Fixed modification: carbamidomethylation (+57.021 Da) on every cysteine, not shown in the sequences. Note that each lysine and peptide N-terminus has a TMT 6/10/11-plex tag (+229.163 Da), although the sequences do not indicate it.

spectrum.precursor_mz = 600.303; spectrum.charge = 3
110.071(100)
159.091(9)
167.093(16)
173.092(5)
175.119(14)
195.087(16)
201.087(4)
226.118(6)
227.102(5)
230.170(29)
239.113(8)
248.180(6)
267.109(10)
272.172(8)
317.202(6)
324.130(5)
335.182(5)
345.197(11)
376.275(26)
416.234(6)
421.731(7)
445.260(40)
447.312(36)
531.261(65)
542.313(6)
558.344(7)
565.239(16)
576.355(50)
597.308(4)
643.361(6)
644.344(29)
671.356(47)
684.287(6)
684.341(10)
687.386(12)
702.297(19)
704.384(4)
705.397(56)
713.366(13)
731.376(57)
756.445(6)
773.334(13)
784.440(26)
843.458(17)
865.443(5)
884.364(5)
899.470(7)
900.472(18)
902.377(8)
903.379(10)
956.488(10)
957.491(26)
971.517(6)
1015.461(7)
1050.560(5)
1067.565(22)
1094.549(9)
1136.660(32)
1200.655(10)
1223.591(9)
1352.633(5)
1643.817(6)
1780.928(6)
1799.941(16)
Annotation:
110.071,immonium H
671.356,b4
445.260,b2
230.170,intact tag
784.440,b5
702.297,y5
565.239,y4
175.119,y1
773.334,y6
903.379,y7 iso1
902.377,y7
1015.461,y8
756.445,a5
684.287,y5-H2O
643.361,a4
317.202,b1
542.313,b3
884.364,y7-H2O
Peptide call: SQPELIEAHTCER (prob. 99%)
Mods: only the fixed ones | Formula: C72[13C]4H124N21[15N]O26S | Calculated monoisotopic mass: 1797.8882 Da | Matched intensity: 34% | Backbone bonds with an ion: 10 of 12 | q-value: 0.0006 | Organism: Homo sapiens

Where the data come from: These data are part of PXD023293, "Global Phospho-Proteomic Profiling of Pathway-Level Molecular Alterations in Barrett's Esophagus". Source organism: Homo sapiens. Sample conditions: material: esophageal biopsy; multiplexed: Barrett's esophagus, paired adjacent normal and non-Barrett's control biopsies. Proteins were digested with trypsin. MS used: Q Exactive HF-X. Fragment peaks have been charge-reduced to 1+ wherever their charge could be determined.